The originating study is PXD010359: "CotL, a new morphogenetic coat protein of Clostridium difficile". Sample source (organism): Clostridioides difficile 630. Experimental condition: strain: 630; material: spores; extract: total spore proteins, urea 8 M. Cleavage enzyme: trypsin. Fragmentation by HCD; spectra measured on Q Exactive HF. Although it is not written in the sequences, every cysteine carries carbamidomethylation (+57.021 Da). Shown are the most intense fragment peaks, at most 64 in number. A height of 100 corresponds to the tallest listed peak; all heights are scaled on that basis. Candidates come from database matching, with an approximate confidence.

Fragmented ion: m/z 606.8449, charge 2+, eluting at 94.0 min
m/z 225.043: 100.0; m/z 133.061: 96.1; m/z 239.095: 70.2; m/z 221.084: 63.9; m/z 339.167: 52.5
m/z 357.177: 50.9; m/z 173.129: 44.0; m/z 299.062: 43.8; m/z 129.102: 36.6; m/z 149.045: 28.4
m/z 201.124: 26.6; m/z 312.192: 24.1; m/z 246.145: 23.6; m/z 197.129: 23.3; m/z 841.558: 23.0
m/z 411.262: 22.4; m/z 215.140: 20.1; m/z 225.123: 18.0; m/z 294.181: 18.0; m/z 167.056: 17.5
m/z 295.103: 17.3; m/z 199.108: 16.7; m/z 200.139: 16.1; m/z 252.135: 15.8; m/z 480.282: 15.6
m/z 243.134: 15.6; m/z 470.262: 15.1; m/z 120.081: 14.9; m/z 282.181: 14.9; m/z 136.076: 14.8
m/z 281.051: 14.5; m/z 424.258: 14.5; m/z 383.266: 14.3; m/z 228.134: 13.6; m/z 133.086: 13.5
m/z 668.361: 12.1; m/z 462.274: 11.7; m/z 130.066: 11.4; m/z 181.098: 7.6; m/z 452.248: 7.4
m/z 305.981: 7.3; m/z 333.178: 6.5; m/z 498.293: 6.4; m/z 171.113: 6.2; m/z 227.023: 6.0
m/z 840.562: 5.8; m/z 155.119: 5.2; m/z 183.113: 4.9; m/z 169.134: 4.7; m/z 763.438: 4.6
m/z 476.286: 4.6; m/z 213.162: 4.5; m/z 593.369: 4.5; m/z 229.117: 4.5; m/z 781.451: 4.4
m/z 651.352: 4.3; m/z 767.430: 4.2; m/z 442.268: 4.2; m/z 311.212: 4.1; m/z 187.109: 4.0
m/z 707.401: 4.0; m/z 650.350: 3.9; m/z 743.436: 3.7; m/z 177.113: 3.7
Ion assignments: 133.061 (y1) | 246.145 (y2) | 333.178 (y3) | 743.436 (y7) | 243.134 (b2) | 357.177 (b3) | 470.262 (b4) | 668.361 (b6) | 781.451 (b7) | 228.134 (y2-H2O) | 229.117 (y2-NH3) | 225.123 (b2-H2O) | 339.167 (b3-H2O) | 452.248 (b4-H2O) | 650.350 (b6-H2O) | 763.438 (b7-H2O) | 215.140 (a2) | 442.268 (a4) | 294.181 (internal IPT-H2O) | 312.192 (internal IPT) | 411.262 (internal PTIV) | 498.293 (internal PTIVS)
Call: ELNIPTIVSLN
Confidence in the match: almost certain, 99%
Other possibilities: -
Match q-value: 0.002
From protein: Ferredoxin--NADP(+) reductase subunit alpha (CD630_15360, Q18C55)
Protein positions: 211-221
Organism: Clostridioides difficile
Measured neutral mass: 1211.675 Da
Termini: one end was not made by the enzyme